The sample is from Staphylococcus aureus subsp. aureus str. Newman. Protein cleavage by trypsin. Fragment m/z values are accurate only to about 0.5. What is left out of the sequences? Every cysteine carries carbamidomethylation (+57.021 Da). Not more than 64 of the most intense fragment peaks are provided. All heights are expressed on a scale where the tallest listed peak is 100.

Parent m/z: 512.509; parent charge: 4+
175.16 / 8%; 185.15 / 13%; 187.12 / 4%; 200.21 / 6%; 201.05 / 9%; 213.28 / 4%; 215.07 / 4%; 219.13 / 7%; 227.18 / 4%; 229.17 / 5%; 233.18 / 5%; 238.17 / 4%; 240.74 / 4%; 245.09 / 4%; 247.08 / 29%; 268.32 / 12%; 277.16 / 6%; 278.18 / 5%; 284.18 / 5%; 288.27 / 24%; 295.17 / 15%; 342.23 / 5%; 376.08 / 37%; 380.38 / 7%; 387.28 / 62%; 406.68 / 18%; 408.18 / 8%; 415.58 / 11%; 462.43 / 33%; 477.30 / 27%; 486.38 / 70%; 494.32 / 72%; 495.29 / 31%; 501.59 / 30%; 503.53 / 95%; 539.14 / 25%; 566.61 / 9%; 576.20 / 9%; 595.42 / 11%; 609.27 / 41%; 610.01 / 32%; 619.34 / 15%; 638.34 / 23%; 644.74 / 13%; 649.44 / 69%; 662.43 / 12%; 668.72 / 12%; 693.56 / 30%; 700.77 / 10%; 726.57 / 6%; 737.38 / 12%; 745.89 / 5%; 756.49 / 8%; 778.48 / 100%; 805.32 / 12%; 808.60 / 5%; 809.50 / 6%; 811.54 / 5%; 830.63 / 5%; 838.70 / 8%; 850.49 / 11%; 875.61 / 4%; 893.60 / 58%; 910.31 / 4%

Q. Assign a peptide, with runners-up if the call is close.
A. FIHYTPAYMYHEPLVR(+10) [almost certain]

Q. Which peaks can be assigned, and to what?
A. y1+ = 185.15, a2+ = 233.18, y2+ = 284.18, y9+++ or b7-H2O++ = 406.68, b7++ = 415.58, y7++ = 462.43, y4-NH3+ = 477.30, y4+ = 494.32, y4+ M+1 = 495.29, y9++ = 609.27, y10++ or b10++ = 644.74, b5+ = 662.43, y11++ = 693.56

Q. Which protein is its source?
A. (S)-3-amino-2-methylpropionate transaminase (NWMN_2501, A0A0H3KF96), residues 86 to 101.